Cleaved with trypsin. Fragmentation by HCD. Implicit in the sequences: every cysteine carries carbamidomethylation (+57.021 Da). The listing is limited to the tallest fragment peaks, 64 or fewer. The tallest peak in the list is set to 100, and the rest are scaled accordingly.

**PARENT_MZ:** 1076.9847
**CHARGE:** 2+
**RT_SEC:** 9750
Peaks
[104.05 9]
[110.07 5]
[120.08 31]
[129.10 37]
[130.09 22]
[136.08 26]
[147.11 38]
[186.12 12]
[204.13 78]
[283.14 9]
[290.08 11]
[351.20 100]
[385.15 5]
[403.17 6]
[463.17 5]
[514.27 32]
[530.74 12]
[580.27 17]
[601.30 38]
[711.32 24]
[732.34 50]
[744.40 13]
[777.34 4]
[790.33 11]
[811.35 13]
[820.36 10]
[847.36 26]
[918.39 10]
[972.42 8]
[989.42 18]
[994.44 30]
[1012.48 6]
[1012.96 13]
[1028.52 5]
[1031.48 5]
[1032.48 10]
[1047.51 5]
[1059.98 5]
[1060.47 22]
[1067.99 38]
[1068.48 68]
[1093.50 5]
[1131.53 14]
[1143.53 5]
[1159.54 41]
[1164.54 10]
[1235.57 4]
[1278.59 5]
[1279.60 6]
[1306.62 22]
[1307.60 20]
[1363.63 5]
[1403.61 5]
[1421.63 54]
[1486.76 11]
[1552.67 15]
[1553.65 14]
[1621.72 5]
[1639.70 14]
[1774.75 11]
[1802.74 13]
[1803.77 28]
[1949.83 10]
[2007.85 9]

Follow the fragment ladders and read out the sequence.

Precursor (2+) at m/z 1076.9847: neutral mass 2151.955 Da.

In the y series, reading runs from the C-terminus and begins at water plus a proton (19.018):
y1 147.11: +128.09 = K
y2 204.13: +57.02 = G
y3 351.20: +147.07 = F
y4 514.27: +163.07 = Y
y5 601.30: +87.03 = S
y6 732.34: +131.04 = M
y8 994.44: +262.10 = a gap that fits D + F, or M + M (order open)
y9 1093.50: +99.06 = V
y10 1164.54: +71.04 = A
y11 1235.57: +71.03 = A
y? 1363.63: +128.06 = a gap that fits Q, or A + G (order open)
From: last y ion; to: whole peptide (MH+); difference: 789.33 = an unread stretch

With a proton (1.007) as the starting point, the b ladder from the N-terminus reads:
b2 290.08: +289.07 = a gap that fits C(+57.02) + E (order open)
b3 403.17: +113.09 = L/I
b? 790.33: +387.16 = an unread stretch
b? 847.36: +57.03 = G
b? 918.39: +71.03 = A
b? 989.42: +71.03 = A
b? 1060.47: +71.05 = A
b? 1159.54: +99.07 = V
b? 1306.62: +147.08 = F
b? 1421.63: +115.01 = D
b? 1552.67: +131.04 = M
b? 1639.70: +87.03 = S
b? 1949.83: +310.13 = a gap that fits F + Y (order open)
What remains between the final b ion and the whole peptide (MH+, less water)? 185.12 = a gap that fits G + K (order open)

The steps fix {289.07}L{387.16}GAAAVFDMSYFGK, where a mass stands for residues that they leave open. I and L are not distinguished.

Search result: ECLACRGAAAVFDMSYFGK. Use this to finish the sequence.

289.07 = EC(+57.02) (calculated 289.073)
387.16 = AC(+57.02)R (calculated 387.169)
Total: 2151.954 Da calculated, 2151.955 Da from the precursor.

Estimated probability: 99%
Annotation:
147.11  y1
204.13  y2
351.20  y3
514.27  y4
601.30  y5
732.34  y6
994.44  y8
1093.50  y9
1164.54  y10
1235.57  y11
1363.63  y13
1012.48  y18++
290.08  b2
403.17  b3
790.33  b6
847.36  b7
918.39  b8
989.42  b9
1060.47  b10
530.74  b10++
1159.54  b11
580.27  b11++
1306.62  b12
1421.63  b13
711.32  b13++
1552.67  b14
1639.70  b15
820.36  b15++
1802.74  b16
1949.83  b17
129.10  y1-H2O
130.09  y1-NH3
186.12  y2-H2O
385.15  b3-H2O
972.42  b9-NH3
1403.61  b13-H2O
811.35  b15-H2O++
1131.53  a11
1067.99  precursor-H2O++
1068.48  precursor-NH3++
104.05  Imm-M
120.08  Imm-F
136.08  Imm-Y